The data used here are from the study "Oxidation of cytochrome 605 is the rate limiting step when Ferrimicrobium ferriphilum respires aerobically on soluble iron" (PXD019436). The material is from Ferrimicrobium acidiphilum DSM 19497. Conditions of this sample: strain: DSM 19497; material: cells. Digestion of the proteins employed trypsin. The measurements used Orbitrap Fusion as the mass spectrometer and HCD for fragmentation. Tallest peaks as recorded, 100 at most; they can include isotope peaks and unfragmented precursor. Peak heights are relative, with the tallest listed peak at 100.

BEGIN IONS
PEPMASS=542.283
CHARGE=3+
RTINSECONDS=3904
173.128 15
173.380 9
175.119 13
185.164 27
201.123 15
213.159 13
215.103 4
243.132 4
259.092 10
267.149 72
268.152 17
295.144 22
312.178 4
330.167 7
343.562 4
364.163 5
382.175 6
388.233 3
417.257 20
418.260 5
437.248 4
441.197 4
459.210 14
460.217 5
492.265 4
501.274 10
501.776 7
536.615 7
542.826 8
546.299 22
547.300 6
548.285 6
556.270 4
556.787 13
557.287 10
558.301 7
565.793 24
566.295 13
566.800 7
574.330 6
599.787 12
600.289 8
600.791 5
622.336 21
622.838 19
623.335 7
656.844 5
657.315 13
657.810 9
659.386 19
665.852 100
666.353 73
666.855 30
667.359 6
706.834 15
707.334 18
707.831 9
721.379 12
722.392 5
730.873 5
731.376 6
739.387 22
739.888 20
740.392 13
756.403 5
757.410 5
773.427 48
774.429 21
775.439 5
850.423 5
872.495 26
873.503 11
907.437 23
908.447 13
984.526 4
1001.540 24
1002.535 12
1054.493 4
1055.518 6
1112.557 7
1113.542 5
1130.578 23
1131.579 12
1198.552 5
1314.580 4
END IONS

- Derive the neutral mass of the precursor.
  Evaluating 3 × (m/z − 1.00728) gives 1623.827 Da.

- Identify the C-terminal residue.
  It is arginine (R).

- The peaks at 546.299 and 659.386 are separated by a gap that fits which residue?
  The spacing of 113.087 matches leucine or isoleucine (L/I), whose residue mass is 113.084.

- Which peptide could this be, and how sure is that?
  FFSLEEVNLEGGKR [very strong]

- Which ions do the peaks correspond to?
  665.852 y12^2, 666.353 y12^2+i, 267.149 a2, 773.427 y7, 666.855 y12^2+2i, 872.495 y8, 565.793 y10^2, 1001.540 y9, 1130.578 y10, 295.144 b2, 546.299 y5, 739.387 y13^2, 774.429 y7+i, 622.336 y11^2, 739.888 y13^2+i, 417.257 y4, 659.386 y6, 622.838 y11^2+i, 268.152 a2+i, 173.128 SL-28 internal, 201.123 SL internal, 459.210 SLEE internal, 740.392 y13^2+2i, 566.295 y10^2+i, 175.119 y1, 556.787 y10-18^2, 1131.579 y10+i, 1002.535 y9+i, 873.503 y8+i, 557.287 y10-18^2+i, 501.274 y9^2, 259.092 EE internal, 330.167 SLE internal, 623.335 y11^2+2i, 566.800 y10^2+2i, 501.776 y9^2+i, 382.175 b3, 547.300 y5+i, 731.376 y13-17^2+i, 667.359 y12^2+3i, 775.439 y7+2i, 756.403 y7-17, 418.260 y4+i, 656.844 y12-18^2, 757.410 y7-17+i, 460.217 SLEE internal+i, 364.163 b3-18, 730.873 y13-17^2, 492.265 y9-18^2, 243.132 LE internal

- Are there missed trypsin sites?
  Missed cleavage count: 1; located after K13.

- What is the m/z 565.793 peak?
  The m/z 565.793 peak is y10^2, meaning the last 10 residues (EEVNLEGGKR), charge 2+.

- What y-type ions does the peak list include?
  y1, y4, y5, y6, y7, y8, y9, y10, y11, y12 and y13.

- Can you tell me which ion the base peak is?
  The peak at m/z 665.852 is y12^2: the last 12 residues (SLEEVNLEGGKR), charge 2+.